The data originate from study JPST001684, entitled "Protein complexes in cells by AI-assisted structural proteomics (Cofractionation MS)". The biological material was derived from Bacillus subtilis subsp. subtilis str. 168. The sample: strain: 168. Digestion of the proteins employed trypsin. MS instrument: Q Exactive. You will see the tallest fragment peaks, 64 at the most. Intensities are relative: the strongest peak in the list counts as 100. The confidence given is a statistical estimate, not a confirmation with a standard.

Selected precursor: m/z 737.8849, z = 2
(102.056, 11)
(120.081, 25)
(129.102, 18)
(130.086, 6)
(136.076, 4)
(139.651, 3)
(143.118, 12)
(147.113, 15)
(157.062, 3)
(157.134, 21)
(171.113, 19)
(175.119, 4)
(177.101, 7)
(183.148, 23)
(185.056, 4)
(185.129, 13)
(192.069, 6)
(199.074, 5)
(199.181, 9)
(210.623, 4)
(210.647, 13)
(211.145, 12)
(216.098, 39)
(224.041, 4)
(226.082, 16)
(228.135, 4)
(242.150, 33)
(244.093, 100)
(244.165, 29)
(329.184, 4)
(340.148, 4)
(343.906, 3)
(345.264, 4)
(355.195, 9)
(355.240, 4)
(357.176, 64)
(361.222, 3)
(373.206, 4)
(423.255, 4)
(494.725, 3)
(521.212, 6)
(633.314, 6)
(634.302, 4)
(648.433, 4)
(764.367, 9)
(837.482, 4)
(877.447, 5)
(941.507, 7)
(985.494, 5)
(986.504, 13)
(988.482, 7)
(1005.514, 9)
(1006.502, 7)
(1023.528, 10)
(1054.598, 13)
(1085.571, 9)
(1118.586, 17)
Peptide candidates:
1. NEILQLM(+15.99)MIEPK: 0.55
2. NEILQLMM(+15.99)IEPK: 0.40
The fragments leave the site open.
Protein's organism: Bacillus subtilis
Assigned peaks (best match): y1 (147.113) | y2 (244.165) | y3 (373.206) | y6 (764.367) | y7 (877.447) | y8 (1005.514) | y9 (1118.586) | b2 (244.093) | b3 (357.176) | y1-H2O (129.102) | y1-NH3 (130.086) | y3-H2O (355.195) | y8-CH4SO (941.507) | y8-NH3 (988.482) | y9-CH4SO (1054.598) | b2-H2O (226.082) | b3-NH3 (340.148) | a2 (216.098) | a3 (329.184) | internal LQ (242.150) | internal M(+15.99)MIE (521.212) | immonium E (102.056)